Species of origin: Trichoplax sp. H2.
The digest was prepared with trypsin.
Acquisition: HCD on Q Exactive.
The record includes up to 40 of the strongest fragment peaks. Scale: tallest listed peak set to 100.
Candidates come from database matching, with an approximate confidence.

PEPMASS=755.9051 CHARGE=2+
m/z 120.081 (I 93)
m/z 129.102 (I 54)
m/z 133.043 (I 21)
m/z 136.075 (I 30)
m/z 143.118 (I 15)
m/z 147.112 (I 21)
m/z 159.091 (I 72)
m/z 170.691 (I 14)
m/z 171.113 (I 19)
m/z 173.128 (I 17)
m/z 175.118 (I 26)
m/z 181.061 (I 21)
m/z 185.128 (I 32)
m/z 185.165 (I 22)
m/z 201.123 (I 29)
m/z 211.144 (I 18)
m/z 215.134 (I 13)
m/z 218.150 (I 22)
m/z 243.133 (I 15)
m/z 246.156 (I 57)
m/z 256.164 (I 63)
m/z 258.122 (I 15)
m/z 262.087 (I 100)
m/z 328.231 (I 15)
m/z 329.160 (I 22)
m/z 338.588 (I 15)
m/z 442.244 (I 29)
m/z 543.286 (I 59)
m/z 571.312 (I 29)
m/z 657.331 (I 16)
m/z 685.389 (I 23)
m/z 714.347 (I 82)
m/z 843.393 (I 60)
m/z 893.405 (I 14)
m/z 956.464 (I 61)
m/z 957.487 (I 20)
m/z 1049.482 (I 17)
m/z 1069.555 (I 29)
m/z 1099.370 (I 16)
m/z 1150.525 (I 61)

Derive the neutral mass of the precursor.
1509.796 Da, the result of (m/z minus 1.00728) times 2.

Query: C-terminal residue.
That is lysine (K).

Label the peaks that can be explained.
| m/z | ion |
|---|---|
| 129.10 | y_1-18 |
| 147.11 | y_1 |
| 159.09 | W immonium |
| 185.13 | b_2 |
| 201.12 | y_2-17 |
| 218.15 | y_2 |
| 243.13 | internal LE |
| 256.16 | b_3 |
| 258.12 | internal AW |
| 329.16 | internal AAW |
| 442.24 | b_4 |
| 543.29 | y_5 |
| 657.33 | y_6 |
| 714.35 | y_7 |
| 843.39 | y_8 |
| 956.46 | y_9 |
| 1069.56 | y_10 |

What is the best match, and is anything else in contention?
IAAWLLEGNPNNAK
Confidence: firm

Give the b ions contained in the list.
b2, b3 and b4.

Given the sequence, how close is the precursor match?
The error is +1.1 ppm relative to the theoretical m/z of 755.9043.

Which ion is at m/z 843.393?
m/z 843.393 is identified as y_8, representing the last 8 residues (EGNPNNAK), charge 1+.